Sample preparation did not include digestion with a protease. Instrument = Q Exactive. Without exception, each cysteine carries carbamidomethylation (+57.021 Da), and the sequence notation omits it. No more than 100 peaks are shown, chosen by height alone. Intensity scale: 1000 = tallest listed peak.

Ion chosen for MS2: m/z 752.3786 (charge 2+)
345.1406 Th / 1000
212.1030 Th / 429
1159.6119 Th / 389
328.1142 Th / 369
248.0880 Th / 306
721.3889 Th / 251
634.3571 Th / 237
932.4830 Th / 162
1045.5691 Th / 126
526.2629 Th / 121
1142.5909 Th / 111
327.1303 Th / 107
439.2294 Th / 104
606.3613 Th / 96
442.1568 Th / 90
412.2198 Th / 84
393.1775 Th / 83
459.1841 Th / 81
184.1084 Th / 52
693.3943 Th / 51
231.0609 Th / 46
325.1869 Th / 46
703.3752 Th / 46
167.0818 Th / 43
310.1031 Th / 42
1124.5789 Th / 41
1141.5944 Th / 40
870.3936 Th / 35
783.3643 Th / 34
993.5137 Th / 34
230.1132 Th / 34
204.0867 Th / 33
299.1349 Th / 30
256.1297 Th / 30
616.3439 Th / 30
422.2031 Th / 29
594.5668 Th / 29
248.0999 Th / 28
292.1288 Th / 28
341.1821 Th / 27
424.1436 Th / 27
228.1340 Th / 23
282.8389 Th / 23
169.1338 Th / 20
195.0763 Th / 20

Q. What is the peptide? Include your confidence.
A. KTQYISPNLNPND, near certain, 99%

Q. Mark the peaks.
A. y3+ at 345.1406, int PN at 212.1030, b10+ at 1159.6119, y3-NH3+ at 328.1142, y2+ at 248.0880, b6+ at 721.3889, b5+ at 634.3571, b8+ at 932.4830, b9+ at 1045.5691, b10-NH3+ at 1142.5909, y3-H2O+ at 327.1303, int PNLN at 439.2294, a5+ at 606.3613, y4-NH3+ at 442.1568, int ISPN at 412.2198, int TQY at 393.1775, y4+ at 459.1841, int PN-CO at 184.1084, a6+ at 693.3943, y2-NH3+ at 231.0609, int PNL at 325.1869, b6-H2O+ at 703.3752, b10-H2O+ at 1141.5944, y8+ at 870.3936, y7+ at 783.3643, int TQ at 230.1132, int SPN at 299.1349, b5-H2O+ at 616.3439, int QY at 292.1288, b3-NH3+ at 341.1821, int NL at 228.1340